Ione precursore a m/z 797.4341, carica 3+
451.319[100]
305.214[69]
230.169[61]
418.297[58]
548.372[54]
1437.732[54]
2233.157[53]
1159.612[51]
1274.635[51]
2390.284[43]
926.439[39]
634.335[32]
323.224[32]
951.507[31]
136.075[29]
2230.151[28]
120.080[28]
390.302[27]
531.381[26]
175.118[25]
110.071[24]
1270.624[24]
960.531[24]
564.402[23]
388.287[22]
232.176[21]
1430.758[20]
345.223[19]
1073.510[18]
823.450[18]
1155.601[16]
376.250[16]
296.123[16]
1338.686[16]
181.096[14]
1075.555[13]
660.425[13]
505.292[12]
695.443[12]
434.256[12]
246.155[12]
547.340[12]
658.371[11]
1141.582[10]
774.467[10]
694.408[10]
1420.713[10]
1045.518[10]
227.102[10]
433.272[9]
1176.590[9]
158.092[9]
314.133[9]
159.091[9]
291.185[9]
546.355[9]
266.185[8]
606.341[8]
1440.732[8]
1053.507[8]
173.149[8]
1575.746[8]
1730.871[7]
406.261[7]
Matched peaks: 451.319: y1 +K(tmtpro); 564.402: y2 +L; 695.443: y3 +M; 658.371: y8^2; 1430.758: y9 +D; 1730.871: y12 +NAD; 418.297: b1 +(tmtpro)-L; 531.381: b2 +L; 660.425: b3 +E; 774.467: b4 +N; 960.531: b6 +AD; 1075.555: b7 +D; 390.302: a1; 2390.284: prec; 136.075: Imm-Y; 305.214: tag ion
ID: (tmtpro)-LLENADDREATYMLK(tmtpro)
Confidence: confident, 99%
Calculated mass: 2389.2808 Da
Explained intensity: 33%
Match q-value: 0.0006
Source protein: Ephexin-1 (Ngef, Q8CHT1)
Protein positions: 568-582
Neutral mass: 2389.280 Da

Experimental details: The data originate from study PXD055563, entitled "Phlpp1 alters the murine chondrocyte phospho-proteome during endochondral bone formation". Biological source: Mus musculus. Sample conditions: material: chondrocytes; extract: total protein (unenriched); fraction: 03. The protease here was trypsin. Instrument used: Orbitrap Fusion Lumos.